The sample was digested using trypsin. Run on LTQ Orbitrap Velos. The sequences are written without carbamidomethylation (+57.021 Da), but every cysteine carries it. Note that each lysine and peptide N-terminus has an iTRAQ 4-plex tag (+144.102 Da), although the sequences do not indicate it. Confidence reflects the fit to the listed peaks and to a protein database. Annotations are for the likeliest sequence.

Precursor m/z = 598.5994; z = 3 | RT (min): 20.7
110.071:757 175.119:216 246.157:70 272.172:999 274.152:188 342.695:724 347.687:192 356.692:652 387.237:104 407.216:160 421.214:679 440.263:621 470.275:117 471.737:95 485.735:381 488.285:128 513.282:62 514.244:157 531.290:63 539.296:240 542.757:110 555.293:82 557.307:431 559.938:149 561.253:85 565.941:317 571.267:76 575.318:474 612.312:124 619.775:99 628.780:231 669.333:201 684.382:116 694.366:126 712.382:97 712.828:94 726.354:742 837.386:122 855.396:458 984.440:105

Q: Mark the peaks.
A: 110.071 = immonium H, 175.119 = y1, 246.157 = a1, 272.172 = y2, 274.152 = b1, 347.687 = b5-H2O^2, 356.692 = b5^2, 387.237 = b2, 421.214 = b6^2, 440.263 = y4-H3PO4, 470.275 = b3-H2O, 485.735 = b7^2, 488.285 = b3, 514.244 = b8^2, 542.757 = b9^2, 555.293 = y5-H3PO4, 557.307 = b4-H2O, 561.253 = y11-H3PO4^2, 565.941 = precursor-H3PO4^3, 571.267 = b10^2, 575.318 = b4, 612.312 = y6-H3PO4, 619.775 = b11-H2O^2, 628.780 = b11^2, 669.333 = y7-H3PO4, 684.382 = a5, 694.366 = b5-H2O, 712.382 = b5, 712.828 = b13-H3PO4^2, 726.354 = y8-H3PO4, 855.396 = y9-H3PO4, 984.440 = y10-H3PO4

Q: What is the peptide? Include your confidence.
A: EITSHEEGGGDVS[Phospho]PR
Reliability: 0.99
Alternatives: nothing close